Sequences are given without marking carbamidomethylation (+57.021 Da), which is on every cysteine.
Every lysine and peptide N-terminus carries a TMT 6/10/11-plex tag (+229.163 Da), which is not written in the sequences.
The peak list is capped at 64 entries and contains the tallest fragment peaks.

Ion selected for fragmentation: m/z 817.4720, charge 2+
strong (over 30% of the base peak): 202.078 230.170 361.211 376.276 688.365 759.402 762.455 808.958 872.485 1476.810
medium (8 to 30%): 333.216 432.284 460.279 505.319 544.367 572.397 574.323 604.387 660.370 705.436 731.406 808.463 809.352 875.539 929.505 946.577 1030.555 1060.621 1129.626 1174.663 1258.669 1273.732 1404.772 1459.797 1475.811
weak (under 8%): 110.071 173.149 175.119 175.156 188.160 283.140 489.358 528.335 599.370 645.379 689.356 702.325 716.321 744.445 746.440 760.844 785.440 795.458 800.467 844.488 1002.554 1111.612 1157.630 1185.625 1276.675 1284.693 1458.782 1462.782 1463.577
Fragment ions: 376.28 y1+ +K; 505.32 y2+ +E; 604.39 y3+ +V; 705.44 y4+ +T; 762.46 y5+ +G; 875.54 y6+ +I; 946.58 y7+ +A; 1060.62 y8+ +N; 1174.66 y9+ +N; 1273.73 y10+ +V; 361.21 b1+ +M; 460.28 b2+ +V; 574.32 b3+ +N; 688.37 b4+ +N; 759.40 b5+ +A; 872.49 b6+ +I; 929.51 b7+ +G; 1030.56 b8+ +T; 1129.63 b9+ +V; 1258.67 b10+ +E; 744.45 y5-H2O+; 1157.63 y9-NH3+; 1111.61 b9-H2O+; 333.22 a1+; 432.28 a2+; 660.37 a4+; 731.41 a5+; 844.49 a6+; 1002.55 a8+; 808.46 parent-H2O++; 808.96 parent-NH3++; 230.17 intact tag
First choice: MVNNAIGTVEK
Probability: 0.99
Calculated mass: 1632.9275 Da | Precursor mass error: +1.2 ppm | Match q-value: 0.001 | Precursor neutral mass: 1632.929 Da | Residues the ladder does not order: none

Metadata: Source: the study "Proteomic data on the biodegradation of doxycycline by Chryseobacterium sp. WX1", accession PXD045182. The sample derives from Chryseobacterium sp. P567. Cells lysed in 8 M urea/1% SDS with sonication, BCA quantified, reduced, alkylated, digested; peptides TMT-labelled, pooled, fractionated by high-pH C18 UPLC; fractions analysed on Orbitrap Exploris 480. The sample: strain: WX1; material: cells; time: 24 h; medium: doxycycline degradation medium. The digestion used trypsin. Fragment spectra were generated by HCD and measured on Orbitrap Exploris 480.